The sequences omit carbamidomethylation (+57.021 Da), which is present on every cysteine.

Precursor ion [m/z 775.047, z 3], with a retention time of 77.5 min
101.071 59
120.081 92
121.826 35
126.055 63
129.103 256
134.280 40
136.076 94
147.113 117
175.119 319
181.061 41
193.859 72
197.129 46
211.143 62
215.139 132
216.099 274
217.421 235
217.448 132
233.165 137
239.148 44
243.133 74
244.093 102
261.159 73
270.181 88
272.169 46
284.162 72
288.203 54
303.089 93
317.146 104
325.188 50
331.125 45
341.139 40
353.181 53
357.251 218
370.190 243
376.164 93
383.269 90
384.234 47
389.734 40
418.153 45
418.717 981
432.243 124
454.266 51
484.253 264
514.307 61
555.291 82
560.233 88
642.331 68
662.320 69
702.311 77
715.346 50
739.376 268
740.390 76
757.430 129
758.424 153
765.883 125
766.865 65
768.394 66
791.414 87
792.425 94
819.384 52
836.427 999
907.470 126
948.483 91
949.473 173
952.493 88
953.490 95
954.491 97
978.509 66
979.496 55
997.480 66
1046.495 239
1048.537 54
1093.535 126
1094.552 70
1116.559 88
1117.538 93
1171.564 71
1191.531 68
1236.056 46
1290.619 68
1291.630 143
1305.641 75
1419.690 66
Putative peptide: SQTPLSTAAASSQDAAPPSAPPDR
Match probability: 0.90
Alternative assignments: none
Monoisotopic mass: 2322.1088 Da
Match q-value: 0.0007
Source protein: Regulating synaptic membrane exocytosis protein 1 (RIMS1, Q86UR5)
Protein positions: 218-241
Taxon: Homo sapiens
Stretches of unproven order: S1-Q2, P4-Q13, P21-D23
What each peak is:
  101.071 imm(Q)
  175.119 y1
  211.143 PL internal
  216.099 b2
  244.093 QD internal
  317.146 b3
  331.125 SQD internal
  353.181 APPS internal
  370.190 y7++
  418.717 y8++
  484.253 y4
  555.291 y5
  642.331 y6
  739.376 y7
  768.394 b8-H2O
  836.427 y8
  907.470 y9
  978.509 y10
  997.480 b11-H2O
  1093.535 y11
  1290.619 y13-H2O

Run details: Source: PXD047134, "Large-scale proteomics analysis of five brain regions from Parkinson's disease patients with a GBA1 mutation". The sample was sourced from Homo sapiens. Recorded for this sample: material: brain tissue; clinical group: idiopathic Parkinson's disease. Proteins were digested with trypsin. Acquisition: HCD on Q Exactive HF.